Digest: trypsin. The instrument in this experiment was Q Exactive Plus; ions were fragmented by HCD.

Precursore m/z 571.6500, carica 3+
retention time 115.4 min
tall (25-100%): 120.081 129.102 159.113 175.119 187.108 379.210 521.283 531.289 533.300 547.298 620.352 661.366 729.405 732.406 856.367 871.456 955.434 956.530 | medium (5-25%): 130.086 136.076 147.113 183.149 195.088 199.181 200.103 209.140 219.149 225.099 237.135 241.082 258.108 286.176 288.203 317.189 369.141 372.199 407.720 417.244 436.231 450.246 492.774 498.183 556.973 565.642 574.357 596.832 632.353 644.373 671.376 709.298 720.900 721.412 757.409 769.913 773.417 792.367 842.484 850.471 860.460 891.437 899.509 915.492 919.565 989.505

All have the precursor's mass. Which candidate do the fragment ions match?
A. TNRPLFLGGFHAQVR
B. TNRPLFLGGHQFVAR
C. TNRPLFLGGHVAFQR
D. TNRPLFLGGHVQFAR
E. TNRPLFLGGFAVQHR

Selected: C, TNRPLFLGGHVAFQR. b and y ion matches: 14 for A, 16 for B, 20 for C, 18 for D and 14 for E.

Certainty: 99%
Marked peaks:
  175.119 y1
  450.246 y3
  521.283 y4
  620.352 y5
  757.409 y6
  379.210 y6(2+)
  407.720 y7(2+)
  871.456 y8
  436.231 y8(2+)
  492.774 y9(2+)
  671.376 y12(2+)
  372.199 b3
  729.405 b6
  842.484 b7
  899.509 b8
  956.530 b9
  547.298 b10(2+)
  596.832 b11(2+)
  632.353 b12(2+)
  769.913 b14(2+)
  565.642 precursor-H2O(3+)
  195.088 int(GH)
  209.140 int(HV-CO)
  237.135 int(HV)
  120.081 F immonium
Apparently also in the isolation window: SVVFM[+15.9949]NWDK (2+), giving y1 147.113, b2 187.108, b3 286.176, y5 709.298, y6 856.367, y7 955.434